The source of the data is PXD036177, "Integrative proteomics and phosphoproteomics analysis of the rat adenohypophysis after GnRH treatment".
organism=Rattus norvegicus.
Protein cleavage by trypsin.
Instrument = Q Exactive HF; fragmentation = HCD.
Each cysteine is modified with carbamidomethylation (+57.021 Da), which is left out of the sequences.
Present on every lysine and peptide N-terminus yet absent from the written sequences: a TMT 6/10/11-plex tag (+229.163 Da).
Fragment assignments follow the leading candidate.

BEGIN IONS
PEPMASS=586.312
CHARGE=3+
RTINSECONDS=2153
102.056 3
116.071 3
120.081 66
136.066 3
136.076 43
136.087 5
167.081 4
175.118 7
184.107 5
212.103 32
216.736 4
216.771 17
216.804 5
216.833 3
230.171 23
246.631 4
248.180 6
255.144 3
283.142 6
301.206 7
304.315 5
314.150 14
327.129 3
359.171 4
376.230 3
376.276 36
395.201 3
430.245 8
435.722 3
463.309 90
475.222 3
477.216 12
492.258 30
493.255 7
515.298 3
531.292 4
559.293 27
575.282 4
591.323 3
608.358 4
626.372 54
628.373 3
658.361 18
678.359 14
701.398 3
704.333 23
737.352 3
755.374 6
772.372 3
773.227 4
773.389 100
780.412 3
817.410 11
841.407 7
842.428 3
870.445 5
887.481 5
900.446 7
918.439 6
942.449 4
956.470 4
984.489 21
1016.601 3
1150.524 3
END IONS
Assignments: 376.276 y1 +K | 463.309 y2 +S | 626.372 y3 +Y | 887.481 y5 +NF | 301.206 b1 +A | 430.245 b2 +E | 559.293 b3 +E | 658.361 b4 +V | 773.389 b5 +D | 870.445 b6 +P | 984.489 b7 +N | 608.358 y3-H2O | 755.374 b5-H2O | 531.292 a3 | 184.107 int. PN-CO | 212.103 int. PN | 327.129 int. DPN | 359.171 int. PNF | 102.056 immonium E | 120.081 immonium F | 136.076 immonium Y | 230.171 intact tag
Ranking:
* AEEVDPNFYSK, probability 99%
Modifications: only the fixed ones; Elemental formula: C74[13C]8H123N15[15N]2O25; Protein's organism: Rattus norvegicus; Order not shown by the fragments: none
Probably co-isolated: DTEELTYSVPYGR, 3+, precursor 586.96. Ions: 175.118 y1 | 492.258 y4 | 591.323 y5 | 678.359 y6 | 704.333 b4 | 817.410 b5